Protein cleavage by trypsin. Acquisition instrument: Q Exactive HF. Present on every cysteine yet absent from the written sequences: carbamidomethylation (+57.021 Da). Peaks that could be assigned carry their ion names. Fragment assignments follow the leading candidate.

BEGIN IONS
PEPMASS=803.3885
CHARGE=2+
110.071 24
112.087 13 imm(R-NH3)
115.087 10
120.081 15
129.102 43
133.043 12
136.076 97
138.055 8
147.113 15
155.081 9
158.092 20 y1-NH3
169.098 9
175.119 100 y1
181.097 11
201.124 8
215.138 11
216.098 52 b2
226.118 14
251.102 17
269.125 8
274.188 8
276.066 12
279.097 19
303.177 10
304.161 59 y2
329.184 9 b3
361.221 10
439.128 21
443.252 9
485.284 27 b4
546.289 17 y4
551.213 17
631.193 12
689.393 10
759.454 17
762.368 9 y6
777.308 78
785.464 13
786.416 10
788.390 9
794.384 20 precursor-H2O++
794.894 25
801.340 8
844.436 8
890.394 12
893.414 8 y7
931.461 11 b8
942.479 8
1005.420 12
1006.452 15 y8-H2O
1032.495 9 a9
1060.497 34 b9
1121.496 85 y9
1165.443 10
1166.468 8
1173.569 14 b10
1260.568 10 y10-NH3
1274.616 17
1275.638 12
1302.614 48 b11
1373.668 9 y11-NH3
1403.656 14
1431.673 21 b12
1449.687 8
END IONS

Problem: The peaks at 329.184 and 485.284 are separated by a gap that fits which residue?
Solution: Difference 156.100, in line with arginine (R) (residue mass 156.101).

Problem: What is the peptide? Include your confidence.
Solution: SQLRPMMSELEER
Conf.: 0.99